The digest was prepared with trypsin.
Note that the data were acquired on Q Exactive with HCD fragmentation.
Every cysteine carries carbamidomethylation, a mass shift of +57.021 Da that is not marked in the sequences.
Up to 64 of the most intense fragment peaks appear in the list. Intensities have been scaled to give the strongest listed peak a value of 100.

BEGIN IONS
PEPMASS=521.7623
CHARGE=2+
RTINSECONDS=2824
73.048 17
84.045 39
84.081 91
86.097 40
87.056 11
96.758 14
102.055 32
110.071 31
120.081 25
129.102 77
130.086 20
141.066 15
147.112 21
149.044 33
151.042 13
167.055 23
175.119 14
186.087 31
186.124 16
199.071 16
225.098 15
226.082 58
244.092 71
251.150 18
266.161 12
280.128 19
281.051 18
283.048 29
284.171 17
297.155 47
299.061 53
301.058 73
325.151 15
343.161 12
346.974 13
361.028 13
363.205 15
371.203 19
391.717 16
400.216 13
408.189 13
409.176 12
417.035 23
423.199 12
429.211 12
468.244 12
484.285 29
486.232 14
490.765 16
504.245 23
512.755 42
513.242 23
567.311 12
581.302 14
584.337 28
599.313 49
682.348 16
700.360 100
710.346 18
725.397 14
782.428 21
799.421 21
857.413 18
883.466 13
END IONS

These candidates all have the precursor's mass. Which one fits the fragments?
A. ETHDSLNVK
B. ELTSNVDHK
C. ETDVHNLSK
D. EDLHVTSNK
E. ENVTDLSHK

E, i.e. ENVTDLSHK.

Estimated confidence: confident, 99%
Fragment matches:
84.045,imm E-H2O
84.081,imm K-NH3
86.097,imm L/I
87.056,imm N
102.055,a1
110.071,imm H
129.102,y1-H2O
130.086,y1-NH3
147.112,y1
226.082,b2-H2O
244.092,b2
266.161,y2-H2O
284.171,y2
325.151,b3-H2O
343.161,b3
371.203,y3
400.216,y7(2+)
484.285,y4
512.755,prec-H2O(2+)
513.242,prec-NH3(2+)
581.302,y5-H2O
599.313,y5
682.348,y6-H2O
700.360,y6
799.421,y7